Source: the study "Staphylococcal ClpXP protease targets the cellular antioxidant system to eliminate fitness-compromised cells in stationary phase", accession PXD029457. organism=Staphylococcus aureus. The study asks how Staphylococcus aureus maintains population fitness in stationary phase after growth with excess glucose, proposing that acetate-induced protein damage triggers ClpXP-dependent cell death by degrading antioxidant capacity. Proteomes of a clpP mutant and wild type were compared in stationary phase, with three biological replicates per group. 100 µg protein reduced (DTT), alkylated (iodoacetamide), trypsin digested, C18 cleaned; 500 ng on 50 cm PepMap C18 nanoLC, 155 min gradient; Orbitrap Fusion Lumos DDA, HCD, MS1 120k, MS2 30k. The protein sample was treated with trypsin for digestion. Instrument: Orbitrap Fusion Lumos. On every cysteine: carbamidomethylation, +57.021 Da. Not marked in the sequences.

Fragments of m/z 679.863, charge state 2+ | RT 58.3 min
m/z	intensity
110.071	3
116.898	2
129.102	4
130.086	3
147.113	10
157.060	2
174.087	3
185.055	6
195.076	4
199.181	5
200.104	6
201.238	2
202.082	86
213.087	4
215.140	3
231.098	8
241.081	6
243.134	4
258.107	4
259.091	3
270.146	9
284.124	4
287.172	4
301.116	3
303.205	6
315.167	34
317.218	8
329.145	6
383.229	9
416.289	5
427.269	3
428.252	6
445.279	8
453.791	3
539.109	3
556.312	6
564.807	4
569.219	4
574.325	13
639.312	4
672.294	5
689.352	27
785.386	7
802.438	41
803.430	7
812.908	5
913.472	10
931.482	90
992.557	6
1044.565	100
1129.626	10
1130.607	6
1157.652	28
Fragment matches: [(1044.565, "y9"), (931.482, "y8"), (202.082, "b2"), (802.438, "y7"), (315.167, "b3"), (1157.652, "y10"), (689.352, "y6"), (574.325, "y5"), (147.113, "y1"), (913.472, "y8-H2O"), (317.218, "y3"), (445.279, "y4"), (185.055, "b2-NH3"), (556.312, "y5-H2O"), (428.252, "b4"), (243.134, "int. LE"), (287.172, "a3"), (129.102, "y1-H2O"), (427.269, "y4-H2O"), (215.140, "int. LE-CO"), (130.086, "y1-NH3"), (174.087, "a2")]
Candidate sequences: {"SNILELN[Deamidated]EQGIK": "99%"}
Modifications: deamidation on N7
Formula: C58H99N15O22
Calculated mass: 1357.7089 Da
Protein's organism: Staphylococcus aureus
Observed mass: 1357.711 Da